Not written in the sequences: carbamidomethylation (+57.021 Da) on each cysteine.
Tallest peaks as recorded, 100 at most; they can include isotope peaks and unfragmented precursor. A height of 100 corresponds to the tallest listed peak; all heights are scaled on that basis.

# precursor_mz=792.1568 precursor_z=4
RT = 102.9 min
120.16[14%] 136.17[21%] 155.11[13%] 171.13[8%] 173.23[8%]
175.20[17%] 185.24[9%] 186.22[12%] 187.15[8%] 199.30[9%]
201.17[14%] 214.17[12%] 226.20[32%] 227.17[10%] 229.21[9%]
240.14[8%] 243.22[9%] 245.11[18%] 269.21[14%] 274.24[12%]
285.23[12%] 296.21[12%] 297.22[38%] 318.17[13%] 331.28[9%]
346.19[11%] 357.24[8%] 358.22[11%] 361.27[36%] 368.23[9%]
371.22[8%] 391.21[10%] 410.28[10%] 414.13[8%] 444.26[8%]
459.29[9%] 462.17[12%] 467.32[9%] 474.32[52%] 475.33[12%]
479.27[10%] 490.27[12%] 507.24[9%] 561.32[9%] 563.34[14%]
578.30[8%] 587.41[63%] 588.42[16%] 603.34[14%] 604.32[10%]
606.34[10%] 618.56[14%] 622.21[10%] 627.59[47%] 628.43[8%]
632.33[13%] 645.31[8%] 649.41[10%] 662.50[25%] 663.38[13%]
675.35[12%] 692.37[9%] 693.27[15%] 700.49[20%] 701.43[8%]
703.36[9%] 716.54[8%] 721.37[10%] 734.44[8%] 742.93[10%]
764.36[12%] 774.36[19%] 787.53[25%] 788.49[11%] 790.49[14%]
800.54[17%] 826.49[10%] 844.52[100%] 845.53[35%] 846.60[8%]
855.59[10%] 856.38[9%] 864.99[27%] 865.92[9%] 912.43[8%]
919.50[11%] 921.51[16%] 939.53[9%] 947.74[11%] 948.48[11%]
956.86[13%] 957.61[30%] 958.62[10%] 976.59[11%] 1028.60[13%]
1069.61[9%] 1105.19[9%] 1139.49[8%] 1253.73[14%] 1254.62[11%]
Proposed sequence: SAHPGIVQEGYDETDEIAPGAALGSLLLSVR 99%
Modifications: none
Formula: C138H221N37O48
Precursor mass error: -0.3 ppm
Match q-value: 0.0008
Source protein: Putative major capsid protein (SPN3US_0075, G5DEG8)
Position in protein: 273-303
Species: Salmonella phage
Residues the ladder does not order: S1-H3, P4-I6, V7-E9, D12-E13, P19-A21
Marked peaks:
136.17: Y immonium
175.20: y1
274.24: y2
296.21: b3
361.27: y3
474.32: y4
475.33: y4 isotope
563.34: b6
587.41: y5
588.42: y5 isotope
627.59: y13 2+
645.31: b7-NH3
692.37: b13 2+
700.49: y6
701.43: y6 isotope
742.93: b14 2+
787.53: y7
788.49: y7 isotope
800.54: b15 2+
826.49: y8-H2O
844.52: y8
845.53: y8 isotope
864.99: b16 2+
919.50: b9
921.51: b17 2+
956.86: b18 2+ or y19 2+
957.61: y9
958.62: y9 isotope
976.59: b10
1028.60: y10
1069.61: b21 2+
1105.19: b22 2+
1139.49: b11
1253.73: y13

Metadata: Species: Salmonella phage SPN3US. Sample conditions: material: cells; medium: M9CA medium with glucose. Protein cleavage by trypsin. Measured on Orbitrap Fusion Lumos. Fragment masses are of low resolution, good to about 0.5 m/z.